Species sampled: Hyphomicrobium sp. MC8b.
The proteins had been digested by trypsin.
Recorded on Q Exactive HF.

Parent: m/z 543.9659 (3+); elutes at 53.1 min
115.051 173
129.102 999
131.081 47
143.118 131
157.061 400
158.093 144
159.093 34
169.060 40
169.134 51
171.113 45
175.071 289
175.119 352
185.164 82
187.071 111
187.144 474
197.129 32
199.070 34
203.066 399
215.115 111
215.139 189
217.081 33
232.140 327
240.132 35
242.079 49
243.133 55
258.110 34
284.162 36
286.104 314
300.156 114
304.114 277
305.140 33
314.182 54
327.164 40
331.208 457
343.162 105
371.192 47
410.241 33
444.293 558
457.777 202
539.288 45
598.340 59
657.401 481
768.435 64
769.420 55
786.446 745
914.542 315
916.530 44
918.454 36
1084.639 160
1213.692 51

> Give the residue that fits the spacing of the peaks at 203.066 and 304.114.
Taking the difference yields 101.048, in agreement with threonine (T), residue mass 101.048.

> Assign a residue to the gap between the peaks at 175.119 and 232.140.
The distance between the peaks is 57.021, which fits the residue mass of glycine (G), 57.021.

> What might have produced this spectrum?
SDTLEGLKENVIVGR
Reliability: secure, 99%

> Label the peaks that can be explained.
y7 at 786.446, y4 at 444.293, y6 at 657.401, int TL-CO at 187.144, y3 at 331.208, b2 at 203.066, y1 at 175.119, y2 at 232.140, y8 at 914.542, b3-H2O at 286.104, a2 at 175.071, b3 at 304.114, y8^2 at 457.777, int TL at 215.139, y10 at 1084.639, y1-NH3 at 158.093, int GL-CO at 143.118, int LEG at 300.156, int EG at 187.071, y2-NH3 at 215.115, int ENV at 343.162, y7-H2O at 768.435, y11-H2O^2 at 598.340, int LE at 243.133, y7-NH3 at 769.420, y3-NH3 at 314.182, y11 at 1213.692, int GL at 171.113, int EG-H2O at 169.060, int DT-H2O at 199.070, int DT at 217.081, int TL-H2O at 197.129

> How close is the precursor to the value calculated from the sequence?
Compared with the calculated m/z (543.9651), the error amounts to +1.5 ppm.